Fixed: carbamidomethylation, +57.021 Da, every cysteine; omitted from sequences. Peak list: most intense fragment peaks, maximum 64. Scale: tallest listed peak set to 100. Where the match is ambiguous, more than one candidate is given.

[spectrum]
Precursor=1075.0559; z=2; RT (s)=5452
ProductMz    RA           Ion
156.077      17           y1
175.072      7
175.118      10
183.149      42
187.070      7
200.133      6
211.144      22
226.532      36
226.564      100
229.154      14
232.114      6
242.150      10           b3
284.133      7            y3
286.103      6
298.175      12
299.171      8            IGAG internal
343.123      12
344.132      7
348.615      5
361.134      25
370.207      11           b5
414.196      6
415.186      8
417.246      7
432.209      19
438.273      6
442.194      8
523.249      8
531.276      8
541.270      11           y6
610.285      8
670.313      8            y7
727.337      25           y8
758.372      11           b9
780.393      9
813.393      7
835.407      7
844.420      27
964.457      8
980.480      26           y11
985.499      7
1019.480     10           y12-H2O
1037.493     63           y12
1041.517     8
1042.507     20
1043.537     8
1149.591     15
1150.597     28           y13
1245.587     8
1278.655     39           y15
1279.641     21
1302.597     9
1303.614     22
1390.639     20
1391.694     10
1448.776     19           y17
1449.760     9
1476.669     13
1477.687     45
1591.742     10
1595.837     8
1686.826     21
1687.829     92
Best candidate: AIGAGLAM(ox)GIGAIGPGVGEGSIGAH
Posterior probability: 0.99
PTMs: oxidation on M8
Calculated mass: 2148.0997 Da
Mass error: -1.2 ppm
Backbone bonds with an ion: 13 of 24
Protein: ATP synthase subunit c (atpE, A0ABX5QTZ1)
Protein positions: 17-41
Species: Fervidobacterium changbaicum
Observed mass: 2148.097 Da
Peptide ends: one end was not made by the enzyme
Order not shown by the fragments: A1-G3, A4-G5, L6-M8, G11-A12, P15-V17, G20-I22, G23-A24

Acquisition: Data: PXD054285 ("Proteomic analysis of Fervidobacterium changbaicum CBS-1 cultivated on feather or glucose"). The sample is from Fervidobacterium changbaicum. The sample: strain: CBS-1; genome: CP026721. Protease for the digest: trypsin. Spectra were acquired on Orbitrap Exploris 480.